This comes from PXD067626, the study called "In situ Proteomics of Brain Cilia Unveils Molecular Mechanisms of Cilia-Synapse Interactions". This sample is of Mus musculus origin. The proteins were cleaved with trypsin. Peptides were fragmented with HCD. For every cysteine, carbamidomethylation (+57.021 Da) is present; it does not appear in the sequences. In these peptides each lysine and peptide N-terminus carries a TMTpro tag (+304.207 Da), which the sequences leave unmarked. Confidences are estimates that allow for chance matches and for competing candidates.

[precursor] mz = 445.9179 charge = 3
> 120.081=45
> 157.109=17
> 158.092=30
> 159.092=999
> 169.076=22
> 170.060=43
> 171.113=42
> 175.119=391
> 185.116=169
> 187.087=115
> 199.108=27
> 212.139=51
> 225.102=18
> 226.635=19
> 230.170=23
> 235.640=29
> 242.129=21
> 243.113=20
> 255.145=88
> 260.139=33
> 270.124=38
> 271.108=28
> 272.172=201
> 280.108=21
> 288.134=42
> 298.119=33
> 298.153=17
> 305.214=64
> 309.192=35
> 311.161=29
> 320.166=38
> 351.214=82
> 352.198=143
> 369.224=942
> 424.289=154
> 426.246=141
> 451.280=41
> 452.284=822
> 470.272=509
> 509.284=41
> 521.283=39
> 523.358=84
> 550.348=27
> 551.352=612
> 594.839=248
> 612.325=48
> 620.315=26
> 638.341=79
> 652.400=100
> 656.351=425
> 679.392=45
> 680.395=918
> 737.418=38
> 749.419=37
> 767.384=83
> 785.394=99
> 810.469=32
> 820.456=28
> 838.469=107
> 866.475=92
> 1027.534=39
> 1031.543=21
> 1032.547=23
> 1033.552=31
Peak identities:
| m/z | ion |
|---|---|
| 175.119 | y1 +R |
| 272.172 | y2 +P |
| 369.224 | y3 +P |
| 185.116 | y3 2+ |
| 470.272 | y4 +T |
| 235.640 | y4 2+ |
| 656.351 | y5 +W |
| 785.394 | y6 +E |
| 452.284 | b1 +F |
| 551.352 | b2 +V |
| 680.395 | b3 +E |
| 866.475 | b4 +W |
| 157.109 | y1-H2O |
| 158.092 | y1-NH3 |
| 255.145 | y2-NH3 |
| 351.214 | y3-H2O |
| 352.198 | y3-NH3 |
| 226.635 | y4-H2O 2+ |
| 638.341 | y5-H2O |
| 320.166 | y5-NH3 2+ |
| 767.384 | y6-H2O |
| 424.289 | a1 |
| 523.358 | a2 |
| 652.400 | a3 |
| 171.113 | int(TP-CO) |
| 199.108 | int(TP) |
| 260.139 | int(WT-CO) |
| 270.124 | int(WT-H2O) |
| 288.134 | int(WT) |
| 120.081 | Imm-F |
| 159.092 | Imm-W |
| 305.214 | tag ion |
Candidate peptides:
* FVEWTPPR - 99%
Mass error: +0.8 ppm | Bonds covered: 7 of 7 | Measured neutral mass: 1334.732 Da | Cleavage: one end was not made by the enzyme | Order taken from the database: none